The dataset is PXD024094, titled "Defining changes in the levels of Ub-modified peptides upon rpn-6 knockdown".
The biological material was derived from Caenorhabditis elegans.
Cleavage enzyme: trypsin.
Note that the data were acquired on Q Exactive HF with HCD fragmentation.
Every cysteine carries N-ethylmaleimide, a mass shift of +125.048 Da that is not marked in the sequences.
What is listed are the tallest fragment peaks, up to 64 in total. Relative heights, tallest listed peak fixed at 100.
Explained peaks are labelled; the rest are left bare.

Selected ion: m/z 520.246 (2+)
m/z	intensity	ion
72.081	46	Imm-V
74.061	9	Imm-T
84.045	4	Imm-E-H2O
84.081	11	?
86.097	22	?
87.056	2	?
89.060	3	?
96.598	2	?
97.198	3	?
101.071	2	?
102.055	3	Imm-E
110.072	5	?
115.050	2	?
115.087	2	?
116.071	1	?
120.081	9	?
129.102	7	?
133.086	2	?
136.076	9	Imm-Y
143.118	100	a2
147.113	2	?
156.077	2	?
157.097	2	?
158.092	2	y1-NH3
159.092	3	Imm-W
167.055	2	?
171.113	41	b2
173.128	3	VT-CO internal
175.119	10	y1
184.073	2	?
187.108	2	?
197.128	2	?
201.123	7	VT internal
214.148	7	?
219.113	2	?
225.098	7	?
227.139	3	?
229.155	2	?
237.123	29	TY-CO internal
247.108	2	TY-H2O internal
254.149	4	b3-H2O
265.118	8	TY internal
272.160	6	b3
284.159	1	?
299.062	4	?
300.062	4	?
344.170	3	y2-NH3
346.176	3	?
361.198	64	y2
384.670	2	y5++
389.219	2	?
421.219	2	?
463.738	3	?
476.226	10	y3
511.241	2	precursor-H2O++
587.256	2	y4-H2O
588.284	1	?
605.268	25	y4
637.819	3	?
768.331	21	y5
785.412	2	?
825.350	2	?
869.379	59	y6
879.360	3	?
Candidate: AVTYEDWR
P(correct): 0.99
Modifications: none | Intensity explained: 78% | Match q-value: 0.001 | From protein: VWFA domain-containing protein (CELE_T19D12.4, O76836) | Organism: Caenorhabditis elegans | Neutral mass: 1038.477 Da